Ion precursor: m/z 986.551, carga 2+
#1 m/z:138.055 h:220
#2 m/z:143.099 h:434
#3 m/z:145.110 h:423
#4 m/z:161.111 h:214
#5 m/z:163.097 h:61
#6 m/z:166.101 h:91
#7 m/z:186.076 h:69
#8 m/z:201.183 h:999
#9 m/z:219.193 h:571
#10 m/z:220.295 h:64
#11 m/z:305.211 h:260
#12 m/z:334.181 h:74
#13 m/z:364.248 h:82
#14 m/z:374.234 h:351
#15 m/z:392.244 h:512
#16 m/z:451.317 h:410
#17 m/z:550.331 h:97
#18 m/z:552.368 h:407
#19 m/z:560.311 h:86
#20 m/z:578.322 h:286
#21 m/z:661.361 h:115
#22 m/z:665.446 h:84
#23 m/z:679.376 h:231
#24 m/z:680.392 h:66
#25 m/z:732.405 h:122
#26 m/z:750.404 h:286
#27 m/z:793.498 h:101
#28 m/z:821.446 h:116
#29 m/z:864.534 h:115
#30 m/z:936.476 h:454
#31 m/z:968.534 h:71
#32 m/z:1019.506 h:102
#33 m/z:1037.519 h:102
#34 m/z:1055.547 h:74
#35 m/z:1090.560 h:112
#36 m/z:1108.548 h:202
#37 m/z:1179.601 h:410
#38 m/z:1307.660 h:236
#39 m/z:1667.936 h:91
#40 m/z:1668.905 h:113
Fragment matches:
451.317 y1 +K(itraq8)
552.368 y2 +T
665.446 y3 +I
793.498 y4 +Q
864.534 y5 +A
392.244 b1 +(itraq8)-S
578.322 b2 +W
679.376 b3 +T
750.404 b4 +A
936.476 b6 +GE
1037.519 b7 +T
1108.548 b8 +A
1179.601 b9 +A
1307.660 b10 +Q
560.311 b2-H2O
661.361 b3-H2O
732.405 b4-H2O
1019.506 b7-H2O
1090.560 b8-H2O
364.248 a1
550.331 a2
305.211 intact tag
Match: (itraq8)-SWTAGETAAQITK(itraq8)
Chance of being right: 0.60
Competing matches: (itraq8)-SWTAADTAAQITK(itraq8), probability 0.25
More than one peptide fits the precursor and some of the fragments.

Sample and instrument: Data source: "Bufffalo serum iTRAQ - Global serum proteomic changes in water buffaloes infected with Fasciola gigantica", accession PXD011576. In terms of species, the sample is from Bos taurus. Experimental condition: material: serum; extract: abundant protein depletion (ProteoMiner), tryptic peptides. Peptides were produced with trypsin as the protease. How were the spectra acquired? On LTQ Orbitrap, using HCD.